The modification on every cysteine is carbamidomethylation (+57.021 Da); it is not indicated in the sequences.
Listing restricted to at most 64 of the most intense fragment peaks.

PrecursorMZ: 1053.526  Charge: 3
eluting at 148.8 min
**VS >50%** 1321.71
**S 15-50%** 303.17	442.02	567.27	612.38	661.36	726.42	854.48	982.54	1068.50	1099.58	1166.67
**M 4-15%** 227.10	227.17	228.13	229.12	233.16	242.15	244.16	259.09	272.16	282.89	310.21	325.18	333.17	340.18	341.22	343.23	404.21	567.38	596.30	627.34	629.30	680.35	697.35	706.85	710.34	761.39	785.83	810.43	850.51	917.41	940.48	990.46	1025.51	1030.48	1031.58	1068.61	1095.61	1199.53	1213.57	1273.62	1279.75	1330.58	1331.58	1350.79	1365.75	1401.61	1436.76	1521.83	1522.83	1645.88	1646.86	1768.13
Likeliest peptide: LDLDNSGSLSVEEFMSLPELQQNPLVQR [90%]
Modifications: none; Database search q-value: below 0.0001; Observed mass: 3157.556 Da; Order not fixed by the main ion series: L1-D2, L3-M15, S16-L17, P18-E19, P24-V26, Q27-R28
Matched peaks:
229.12,b2+
303.17,y2+
310.21,internal PLV
325.18,internal NPL
340.18,internal LPE
341.22,internal LVQ
612.38,y5+
661.36,y11++
710.34,internal PELQQN
726.42,y6+
854.48,y7+
982.54,y8+
1095.61,y9+
1321.71,y11+
1521.83,y13+
1522.83,y13+ isotope

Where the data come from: The sample under study is from Sparus aurata. Sample conditions: material: skin mucus; treatment: repeated net-handling. The protein sample was treated with trypsin for digestion. Instrument used: Q Exactive.